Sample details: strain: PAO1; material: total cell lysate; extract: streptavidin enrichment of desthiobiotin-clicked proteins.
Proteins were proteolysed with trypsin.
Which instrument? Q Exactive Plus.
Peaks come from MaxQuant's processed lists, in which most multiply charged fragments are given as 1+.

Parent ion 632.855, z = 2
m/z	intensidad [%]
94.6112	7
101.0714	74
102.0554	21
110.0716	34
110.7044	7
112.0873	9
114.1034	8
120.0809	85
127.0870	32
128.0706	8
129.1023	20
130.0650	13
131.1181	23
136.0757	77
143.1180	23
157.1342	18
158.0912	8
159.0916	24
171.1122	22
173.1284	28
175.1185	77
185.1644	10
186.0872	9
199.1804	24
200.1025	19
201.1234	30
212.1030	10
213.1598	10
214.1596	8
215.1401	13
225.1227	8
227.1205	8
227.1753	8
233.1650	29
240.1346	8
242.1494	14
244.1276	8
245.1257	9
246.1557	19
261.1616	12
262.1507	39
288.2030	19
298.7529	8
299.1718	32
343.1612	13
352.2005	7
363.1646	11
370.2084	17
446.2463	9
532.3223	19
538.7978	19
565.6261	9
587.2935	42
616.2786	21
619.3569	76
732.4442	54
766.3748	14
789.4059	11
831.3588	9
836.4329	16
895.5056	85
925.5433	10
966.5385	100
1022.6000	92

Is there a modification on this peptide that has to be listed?
Nope.

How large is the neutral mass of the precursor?
1263.695 Da, where the mass equals 2 times (m/z − 1.00728).

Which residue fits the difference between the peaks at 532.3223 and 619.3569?
Between the peaks lies a gap of 87.0346, matching serine (S), for which the residue mass is 87.0320.

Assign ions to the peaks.
ion	m/z
imm. Q	101.0714
imm. R-NH3	112.0873
imm. F	120.0809
imm. Y	136.0757
a2	143.1180
y1-NH3	158.0912
b2	171.1122
internal IS-CO	173.1284
y1	175.1185
internal AQ	200.1025
internal IS	201.1234
internal FI-CO	233.1650
internal FI	261.1616
y2	288.2030
b3	299.1718
b4-H2O	352.2005
internal QAY	363.1646
b4	370.2084
y4	532.3223
y9-H2O++	538.7978
y5	619.3569
y6	732.4442
y7	895.5056
y8	966.5385

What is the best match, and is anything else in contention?
1. VAQAYISPFIR | secure

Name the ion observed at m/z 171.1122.
The peak at m/z 171.1122 is the ion b2, which here means the first 2 residues (VA), charge 1+.